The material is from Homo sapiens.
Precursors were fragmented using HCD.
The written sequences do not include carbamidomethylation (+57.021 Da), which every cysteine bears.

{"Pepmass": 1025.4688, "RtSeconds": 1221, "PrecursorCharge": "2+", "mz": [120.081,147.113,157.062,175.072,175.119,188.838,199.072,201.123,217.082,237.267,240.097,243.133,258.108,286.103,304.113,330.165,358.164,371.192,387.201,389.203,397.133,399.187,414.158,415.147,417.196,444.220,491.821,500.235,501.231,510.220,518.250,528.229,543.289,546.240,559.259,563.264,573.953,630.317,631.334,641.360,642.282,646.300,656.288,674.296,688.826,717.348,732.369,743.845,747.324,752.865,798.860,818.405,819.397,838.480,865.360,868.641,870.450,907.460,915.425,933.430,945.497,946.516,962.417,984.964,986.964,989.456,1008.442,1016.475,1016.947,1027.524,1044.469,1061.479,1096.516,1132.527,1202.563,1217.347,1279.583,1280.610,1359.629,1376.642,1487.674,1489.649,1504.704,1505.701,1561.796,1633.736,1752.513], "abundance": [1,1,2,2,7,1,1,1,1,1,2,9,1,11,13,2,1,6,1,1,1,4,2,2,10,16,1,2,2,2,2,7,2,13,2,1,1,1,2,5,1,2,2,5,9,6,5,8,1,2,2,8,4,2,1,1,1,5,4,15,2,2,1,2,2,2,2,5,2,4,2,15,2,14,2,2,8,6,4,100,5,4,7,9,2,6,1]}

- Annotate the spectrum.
  120.081 is immonium F | 157.062 is b2-H2O | 175.072 is b2 | 175.119 is y1 | 199.072 is int(SE-H2O) | 217.082 is int(SE) | 240.097 is int(EQ-H2O) | 243.133 is int(EL) | 258.108 is int(EQ) | 286.103 is b3-H2O | 304.113 is b3 | 330.165 is int(SEL) | 371.192 is int(LEQ) | 387.201 is y3 | 389.203 is a4 | 399.187 is b4-H2O | 417.196 is b4 | 444.220 is y4 | 500.235 is int(ELEQ) | 528.229 is b5-H2O | 543.289 is y5 | 546.240 is b5 | 630.317 is y6 | 646.300 is a6 | 656.288 is b6-H2O | 674.296 is b6 | 688.826 is y13++ | 717.348 is y7 | 743.845 is y14-H2O++ | 752.865 is y14++ | 818.405 is y8 | 915.425 is y9-H2O | 933.430 is y9 | 989.456 is b9 | 1016.475 is prec-H2O++ | 1016.947 is prec-NH3++ | 1044.469 is y10-NH3 | 1061.479 is y10 | 1132.527 is y11 | 1279.583 is y12 | 1359.629 is y13-NH3 | 1376.642 is y13 | 1487.674 is y14-NH3 | 1489.649 is b14-H2O | 1504.704 is y14 | 1505.701 is y14 isotope | 1633.736 is y15

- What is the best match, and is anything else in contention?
  SSELEQPFAQDTSSVGPDR, probability 0.99

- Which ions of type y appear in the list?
  y1, y3, y4, y5, y6, y7, y8, y9, y10, y11, y12, y13, y14 and y15.

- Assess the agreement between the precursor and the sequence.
  Calculation gives m/z 1025.4716, hence an error of -2.8 ppm.

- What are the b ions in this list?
  b2, b3, b4, b5, b6 and b9.